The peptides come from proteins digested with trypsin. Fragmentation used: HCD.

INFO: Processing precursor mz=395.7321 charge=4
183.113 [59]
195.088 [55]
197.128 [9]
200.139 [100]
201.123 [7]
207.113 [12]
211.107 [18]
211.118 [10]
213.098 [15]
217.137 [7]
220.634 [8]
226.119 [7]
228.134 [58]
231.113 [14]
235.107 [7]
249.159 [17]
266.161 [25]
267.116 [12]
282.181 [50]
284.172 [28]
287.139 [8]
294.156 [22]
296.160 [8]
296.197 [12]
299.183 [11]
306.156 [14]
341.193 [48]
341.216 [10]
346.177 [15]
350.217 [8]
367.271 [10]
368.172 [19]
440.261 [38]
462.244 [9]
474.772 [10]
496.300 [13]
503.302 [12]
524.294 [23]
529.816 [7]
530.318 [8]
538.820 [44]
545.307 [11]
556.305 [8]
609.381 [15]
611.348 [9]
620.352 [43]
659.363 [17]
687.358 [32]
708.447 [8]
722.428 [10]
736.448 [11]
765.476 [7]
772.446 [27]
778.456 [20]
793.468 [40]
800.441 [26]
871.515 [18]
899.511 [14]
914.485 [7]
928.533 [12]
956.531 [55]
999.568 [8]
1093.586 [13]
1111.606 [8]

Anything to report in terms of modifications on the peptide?
No, there is none to report.

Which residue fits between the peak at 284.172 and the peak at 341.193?
Observed difference: 57.021. Matching residue: glycine (G). Residue mass: 57.021.

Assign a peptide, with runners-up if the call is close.
- INIYAARPGAIVGHK [very high, 99%]

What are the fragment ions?
200.139 -> a2, 211.107 -> b2-NH3, 220.634 -> y4(2+), 226.119 -> internal PGA, 228.134 -> b2, 266.161 -> y2-H2O, 284.172 -> y2, 294.156 -> internal VGH, 299.183 -> internal AAR, 341.193 -> y3, 341.216 -> b3, 440.261 -> y4, 462.244 -> internal YAAR, 503.302 -> y10(2+), 538.820 -> y11(2+), 778.456 -> y8, 871.515 -> a8, 899.511 -> b8, 928.533 -> a9, 956.531 -> b9

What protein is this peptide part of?
Small ribosomal subunit protein uS3 (rpsC, Q8KAH8), residues 68 to 82.